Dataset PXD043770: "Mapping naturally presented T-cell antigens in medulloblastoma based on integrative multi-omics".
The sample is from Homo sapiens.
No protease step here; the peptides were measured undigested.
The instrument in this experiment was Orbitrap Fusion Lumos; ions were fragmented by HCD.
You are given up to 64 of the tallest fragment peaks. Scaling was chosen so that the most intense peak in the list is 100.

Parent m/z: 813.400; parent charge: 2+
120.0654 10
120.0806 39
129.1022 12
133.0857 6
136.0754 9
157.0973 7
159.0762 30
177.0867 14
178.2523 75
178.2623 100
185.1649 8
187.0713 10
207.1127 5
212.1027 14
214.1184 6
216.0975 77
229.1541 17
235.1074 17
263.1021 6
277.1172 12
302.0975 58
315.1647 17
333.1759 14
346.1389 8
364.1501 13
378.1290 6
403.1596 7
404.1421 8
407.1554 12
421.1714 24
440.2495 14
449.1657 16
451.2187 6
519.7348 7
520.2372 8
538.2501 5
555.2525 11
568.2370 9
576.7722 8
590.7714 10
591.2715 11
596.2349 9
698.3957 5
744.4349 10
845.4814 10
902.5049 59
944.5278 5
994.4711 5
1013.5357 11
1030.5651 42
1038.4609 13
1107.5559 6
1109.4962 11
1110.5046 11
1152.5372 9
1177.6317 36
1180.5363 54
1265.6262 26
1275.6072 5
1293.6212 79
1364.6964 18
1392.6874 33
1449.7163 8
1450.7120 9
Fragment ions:
m/z 120.07: y_1 +T
m/z 177.09: y_2 +G
m/z 333.18: y_4 +VG
m/z 744.43: y_8
m/z 845.48: y_9 +T
m/z 902.50: y_10 +G
m/z 1030.57: y_11 +Q
m/z 1177.63: y_12 +F
m/z 187.07: b_2 +AD
m/z 302.10: b_3 +D
m/z 449.17: b_4 +F
m/z 596.23: b_5 +F
m/z 1038.46: b_9
m/z 519.73: b_9(2+)
m/z 1109.50: b_10 +A
m/z 555.25: b_10(2+)
m/z 1180.54: b_11 +A
m/z 590.77: b_11(2+)
m/z 1293.62: b_12 +L
m/z 1392.69: b_13 +V
m/z 1449.72: b_14 +G
m/z 216.10: y_3-H2O
m/z 315.16: y_4-H2O
m/z 1013.54: y_11-NH3
m/z 1275.61: b_12-H2O
m/z 159.08: a_2
m/z 421.17: a_4
m/z 568.24: a_5
m/z 1152.54: a_11
m/z 1265.63: a_12
m/z 1364.70: a_13
m/z 129.10: internal VG-CO
m/z 157.10: internal VG
m/z 214.12: internal VGG
m/z 235.11: internal DF-CO
m/z 263.10: internal DF
m/z 378.13: internal DDF
m/z 120.08: imm F
m/z 520.24: b_9(2+) M+1
m/z 591.27: b_11(2+) M+1
m/z 1110.50: b_10 M+1
m/z 1450.71: b_14 M+1
Potential peptides:
- ADDFFQGTRAALVGGT, probability 99%
Molecular formula: C71H108N20O24 | Calculated monoisotopic mass: 1624.7845 Da | Protein match: Dihydropyrimidinase-related protein 1 (CRMP1, Q14194) | Protein's organism: Homo sapiens | Measured neutral mass: 1624.785 Da